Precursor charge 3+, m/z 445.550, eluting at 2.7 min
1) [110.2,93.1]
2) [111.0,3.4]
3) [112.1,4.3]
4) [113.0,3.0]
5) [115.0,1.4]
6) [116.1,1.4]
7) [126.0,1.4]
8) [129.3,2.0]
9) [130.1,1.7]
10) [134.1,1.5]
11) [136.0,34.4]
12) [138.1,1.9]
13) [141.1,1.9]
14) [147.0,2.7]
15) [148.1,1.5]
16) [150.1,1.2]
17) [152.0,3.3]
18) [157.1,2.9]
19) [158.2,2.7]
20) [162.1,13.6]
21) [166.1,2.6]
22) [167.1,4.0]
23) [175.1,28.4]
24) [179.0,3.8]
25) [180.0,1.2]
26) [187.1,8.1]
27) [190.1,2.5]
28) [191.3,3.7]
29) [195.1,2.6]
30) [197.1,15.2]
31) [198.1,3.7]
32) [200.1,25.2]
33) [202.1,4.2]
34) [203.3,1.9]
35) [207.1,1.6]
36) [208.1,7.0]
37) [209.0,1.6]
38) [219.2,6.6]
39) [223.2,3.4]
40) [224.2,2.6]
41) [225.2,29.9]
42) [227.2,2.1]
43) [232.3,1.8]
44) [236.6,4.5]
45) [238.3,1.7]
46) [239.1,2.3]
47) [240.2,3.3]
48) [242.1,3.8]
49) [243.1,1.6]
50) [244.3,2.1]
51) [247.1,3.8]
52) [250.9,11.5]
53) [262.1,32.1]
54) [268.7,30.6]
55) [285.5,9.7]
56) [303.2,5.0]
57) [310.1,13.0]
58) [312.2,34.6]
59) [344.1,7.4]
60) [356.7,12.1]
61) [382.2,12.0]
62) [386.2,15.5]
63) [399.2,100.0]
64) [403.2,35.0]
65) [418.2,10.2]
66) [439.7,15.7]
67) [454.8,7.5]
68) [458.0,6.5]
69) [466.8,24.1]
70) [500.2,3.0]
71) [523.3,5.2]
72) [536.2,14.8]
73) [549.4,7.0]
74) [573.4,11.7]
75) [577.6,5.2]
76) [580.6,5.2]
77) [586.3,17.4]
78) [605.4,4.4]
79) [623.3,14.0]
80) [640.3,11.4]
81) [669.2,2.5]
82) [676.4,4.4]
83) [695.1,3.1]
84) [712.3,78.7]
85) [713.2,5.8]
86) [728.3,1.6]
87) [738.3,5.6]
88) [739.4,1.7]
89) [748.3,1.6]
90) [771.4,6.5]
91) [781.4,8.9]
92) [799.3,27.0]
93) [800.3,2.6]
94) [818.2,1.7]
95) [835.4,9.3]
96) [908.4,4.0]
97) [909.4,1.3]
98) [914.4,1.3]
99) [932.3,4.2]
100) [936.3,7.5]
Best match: RNKHSC[Carbamidomethyl]FTER - 0.98
PTMs: carbamidomethylation on C6; Formula: C54H87N21O17S; Backbone bonds with an ion: 6 of 9; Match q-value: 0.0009; Neutral mass: 1333.628 Da; Residues the ladder does not order: R1-N2, F7-E9
Ions assigned: 110.2 (imm H) | 136.0 (b2++) | 157.1 (y1-H2O) | 175.1 (y1) | 200.1 (b3++) | 262.1 (b6+++) | 268.7 (b4++) | 312.2 (b5++) | 356.7 (y5++) | 382.2 (b3-NH3) | 399.2 (b3) | 439.7 (p-H2O+++) | 536.2 (b4) | 623.3 (b5) | 712.3 (y5) | 713.2 (y5 isotope) | 799.3 (y6) | 800.3 (y6 isotope) | 936.3 (y7)

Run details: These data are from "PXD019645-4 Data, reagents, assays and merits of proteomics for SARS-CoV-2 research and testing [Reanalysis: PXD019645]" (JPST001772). Spectral libraries for DIA and PRM assays of viral proteins were also generated. Cleaved with trypsin. The mass spectrometer was Orbitrap Fusion Lumos. Fragment tolerance: 0.5 m/z.